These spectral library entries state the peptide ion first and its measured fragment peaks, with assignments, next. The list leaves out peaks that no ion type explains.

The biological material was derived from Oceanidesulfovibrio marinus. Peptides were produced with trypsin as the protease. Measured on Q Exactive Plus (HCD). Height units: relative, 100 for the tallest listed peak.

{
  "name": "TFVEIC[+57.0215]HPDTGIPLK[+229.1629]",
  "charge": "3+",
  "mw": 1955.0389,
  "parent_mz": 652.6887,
  "peakList": [[110.071, 12, "immonium H"], [120.081, 13, "immonium F"], [133.043, 2, "immonium C(cam)"], [183.149, 20, "IP-CO internal"], [201.123, 3, "VE-CO internal"], [211.144, 5, "IP internal"], [221.128, 100, "a2+"], [229.118, 7, "VE internal"], [230.170, 14, "whole tag"], [235.119, 3, "HP internal"], [249.123, 48, "b2+"], [270.101, 3, "C[+57.0215]H-CO internal"], [293.709, 64, "y3++"], [298.096, 9, "C[+57.0215]H internal"], [342.201, 2, "VEI internal"], [348.191, 6, "b3+"], [371.155, 2, "PDTG internal"], [376.275, 57, "y1+"], [411.180, 4, "IC[+57.0215]H internal"], [477.234, 4, "b4+"], [489.359, 30, "y2+"], [540.224, 3, "EIC[+57.0215]H internal"], [586.412, 99, "y3+"], [603.856, 5, "y9++"], [683.871, 3, "y10++"], [740.410, 2, "y11++"], [756.518, 2, "y5+"], [795.927, 2, "y12-H2O++"], [804.933, 4, "y12++"], [854.468, 11, "y13++"], [857.565, 3, "y6+"], [859.413, 3, "a7+"], [887.408, 5, "b7+"], [972.589, 2, "y7+"], [1069.643, 17, "y8+"], [1239.544, 2, "b11-H2O+"], [1257.555, 9, "b11+"], [1370.632, 5, "b12+"]]
}
How sure: 0.99